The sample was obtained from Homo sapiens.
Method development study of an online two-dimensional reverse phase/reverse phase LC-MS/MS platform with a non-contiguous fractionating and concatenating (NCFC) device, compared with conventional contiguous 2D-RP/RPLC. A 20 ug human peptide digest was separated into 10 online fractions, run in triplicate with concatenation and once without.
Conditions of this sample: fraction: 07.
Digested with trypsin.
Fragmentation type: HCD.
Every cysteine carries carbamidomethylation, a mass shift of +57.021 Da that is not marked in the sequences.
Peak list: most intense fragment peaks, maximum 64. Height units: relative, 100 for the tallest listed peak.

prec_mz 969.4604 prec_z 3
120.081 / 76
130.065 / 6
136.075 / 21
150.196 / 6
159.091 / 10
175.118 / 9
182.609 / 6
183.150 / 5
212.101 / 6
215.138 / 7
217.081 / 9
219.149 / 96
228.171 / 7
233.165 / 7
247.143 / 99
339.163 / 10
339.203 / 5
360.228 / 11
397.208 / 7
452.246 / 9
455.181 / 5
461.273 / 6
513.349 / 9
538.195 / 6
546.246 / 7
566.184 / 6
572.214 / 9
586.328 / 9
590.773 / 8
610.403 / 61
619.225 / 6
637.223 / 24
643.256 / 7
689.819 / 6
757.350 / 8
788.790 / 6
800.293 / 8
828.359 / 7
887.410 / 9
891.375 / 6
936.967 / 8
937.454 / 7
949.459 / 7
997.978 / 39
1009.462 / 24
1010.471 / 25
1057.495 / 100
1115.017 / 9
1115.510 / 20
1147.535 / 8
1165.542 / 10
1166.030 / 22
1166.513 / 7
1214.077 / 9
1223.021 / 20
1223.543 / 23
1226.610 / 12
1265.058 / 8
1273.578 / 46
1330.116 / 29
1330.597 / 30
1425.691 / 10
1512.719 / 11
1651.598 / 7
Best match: VFLTDTDPNENFSAQGEDEWPPLRK via the M+1 peak (0.90)
Molecular formula: C129H189N33O44 | Monoisotopic mass: 2904.3566 Da | Explained intensity: 58% | From protein: LLGL scribble cell polarity complex component 2 (LLGL2, Q6P1M3) | Position in protein: 468-492 | Protein's organism: Homo sapiens | Observed mass: 2905.359 Da (M+1 peak)
Fragment ions: {"immonium F": 120.081, "immonium W": 159.091, "int. PN": 212.101, "int. LT": 215.138, "int. TD": 217.081, "a2": 219.149, "b2": 247.143, "b3": 360.228, "b4": 461.273, "y4": 513.349, "y5": 610.403, "y18^2": 1057.495, "y19^2": 1115.017, "y19^2 13C": 1115.510, "y20^2": 1165.542, "y10": 1226.610, "y22-NH3^2": 1265.058, "y22^2": 1273.578, "y23^2": 1330.116, "y12": 1425.691, "y13": 1512.719}